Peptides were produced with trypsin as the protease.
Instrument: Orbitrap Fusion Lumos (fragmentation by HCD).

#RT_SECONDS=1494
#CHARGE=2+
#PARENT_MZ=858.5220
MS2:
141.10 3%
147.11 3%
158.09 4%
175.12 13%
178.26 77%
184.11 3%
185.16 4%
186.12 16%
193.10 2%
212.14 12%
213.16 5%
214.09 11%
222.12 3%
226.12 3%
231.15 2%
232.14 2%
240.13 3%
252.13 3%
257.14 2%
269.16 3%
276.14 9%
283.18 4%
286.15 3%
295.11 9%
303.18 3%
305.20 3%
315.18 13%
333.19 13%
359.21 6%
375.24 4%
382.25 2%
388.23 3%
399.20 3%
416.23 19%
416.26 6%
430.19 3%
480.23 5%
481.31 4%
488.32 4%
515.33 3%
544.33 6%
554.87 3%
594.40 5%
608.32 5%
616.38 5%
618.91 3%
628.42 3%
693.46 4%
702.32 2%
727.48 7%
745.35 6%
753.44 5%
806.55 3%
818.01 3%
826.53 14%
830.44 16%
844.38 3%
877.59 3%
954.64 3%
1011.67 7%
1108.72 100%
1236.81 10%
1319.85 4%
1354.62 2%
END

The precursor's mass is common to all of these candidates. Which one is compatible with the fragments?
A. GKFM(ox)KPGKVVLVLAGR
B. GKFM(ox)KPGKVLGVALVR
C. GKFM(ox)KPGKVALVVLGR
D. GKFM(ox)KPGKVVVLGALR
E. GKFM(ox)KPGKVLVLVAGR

Answer: A
Per candidate, the matched b and y ions number 17 for A, 12 for B, 13 for C, 14 for D and 15 for E.

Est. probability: 99%
Assignments: y1-NH3 = 158.09, y1 = 175.12, internal VL-CO = 185.16, b2 = 186.12, internal VL = 213.16, y2 = 232.14, internal M(ox)K = 276.14, internal KPG = 283.18, y3-NH3 = 286.15, internal FM(ox) = 295.11, y3 = 303.18, a3 = 305.20, b3-H2O = 315.18, b3 = 333.19, internal PGKV = 382.25, b4-CH4SO = 416.23, y4 = 416.26, b4 = 480.23, internal PGKVV = 481.31, y5 = 515.33, b5-CH4SO = 544.33, y11 2+ = 554.87, internal PGKVVL = 594.40, b5 = 608.32, y12 2+ = 618.91, y6 = 628.42, y7 = 727.48, y9 = 954.64, y10 = 1011.67, y11 = 1108.72, y12 = 1236.81, y13-CH4SO = 1319.85
Apparently also in the isolation window: ADKDYHFKVDNDENEHQLSLR (3+, m/z 858.40): y3 = 375.24, b4 = 430.19, y4 = 488.32, y5 = 616.38, y6 = 753.44